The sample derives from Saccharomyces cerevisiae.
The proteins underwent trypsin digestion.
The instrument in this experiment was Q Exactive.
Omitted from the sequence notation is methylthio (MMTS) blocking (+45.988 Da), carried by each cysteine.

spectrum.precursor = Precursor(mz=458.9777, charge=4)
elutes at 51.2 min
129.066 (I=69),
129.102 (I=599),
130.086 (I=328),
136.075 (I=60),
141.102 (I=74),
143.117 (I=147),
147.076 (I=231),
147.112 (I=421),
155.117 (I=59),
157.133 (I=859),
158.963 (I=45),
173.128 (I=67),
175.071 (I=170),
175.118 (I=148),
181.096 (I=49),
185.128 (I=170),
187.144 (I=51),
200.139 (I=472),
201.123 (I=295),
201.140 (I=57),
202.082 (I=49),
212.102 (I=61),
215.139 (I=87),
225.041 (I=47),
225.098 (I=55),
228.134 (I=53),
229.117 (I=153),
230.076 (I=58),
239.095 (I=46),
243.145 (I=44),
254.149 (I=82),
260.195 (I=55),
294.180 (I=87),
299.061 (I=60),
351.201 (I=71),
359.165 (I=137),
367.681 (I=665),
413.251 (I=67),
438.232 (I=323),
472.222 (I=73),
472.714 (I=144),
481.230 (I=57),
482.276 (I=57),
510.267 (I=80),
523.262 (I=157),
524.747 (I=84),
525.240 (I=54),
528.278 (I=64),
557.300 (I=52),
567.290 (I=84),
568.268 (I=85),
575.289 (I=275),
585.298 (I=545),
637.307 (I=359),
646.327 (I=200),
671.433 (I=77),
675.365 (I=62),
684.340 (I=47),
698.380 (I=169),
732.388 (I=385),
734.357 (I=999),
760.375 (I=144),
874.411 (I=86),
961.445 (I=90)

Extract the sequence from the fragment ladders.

The 4+ precursor ion, m/z 458.9777, has neutral mass 1831.882 Da.

y ladder as read from the C-terminus, with water plus a proton (19.018) as the base:
y1 147.112: +128.094 = K
y2 294.180: +147.068 = F
y3 351.201: +57.021 = G
y4 438.232: +87.031 = S
y5 575.289: +137.057 = H
y6 646.327: +71.038 = A
y7 760.375: +114.048 = N
y8 874.411: +114.036 = N
y9 961.445: +87.034 = S
From the last y ion to the intact peptide (MH+): 871.44 = an open gap

b ions read from the N-terminal end; the starting point is a proton (1.007):
b2 243.145: +242.138 = a gap that fits E + L/I, or K + N (order open)
b4 413.251: +170.106 = a gap that fits A + V, or G + L/I (order open)
b5 528.278: +115.027 = D
b6 585.298: +57.020 = G
b7 698.380: +113.082 = L/I

Between the cleavages of b 698.380 and y 961.445, by the precursor mass: 174.07 = maybe S + S

Reading, N- to C-terminus: [gap 242.138][gap 170.106]DGL[gap 174.07]SNNAHSGFK (unresolved stretches are given as masses). L = Leu or Ile.

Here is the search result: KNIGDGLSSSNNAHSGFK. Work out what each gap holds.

242.138 Da is KN, whose residues add up to 242.138.
170.106 Da is IG, whose residues add up to 170.106.
174.07 Da is SS, whose residues add up to 174.064.
Peptide mass: 1831.881 Da (calculated).

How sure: 0.99
Peak assignments: {"y1-H2O": 129.102, "b6": 585.298, "y1": 147.112, "y1-NH3": 130.086, "y4": 438.232, "y5": 575.289, "y6": 646.327, "b7": 698.380, "y9-NH3^2+": 472.714, "y7": 760.375, "y9": 961.445, "y2": 294.180, "y8": 874.411, "y11^2+": 568.268, "y10^2+": 524.747, "b6-H2O": 567.290, "b5-H2O": 510.267, "y9-H2O^2+": 472.222, "y3": 351.201, "b4": 413.251, "b5": 528.278, "int(GDG)": 230.076, "y9^2+": 481.230, "a6": 557.300, "b2": 243.145}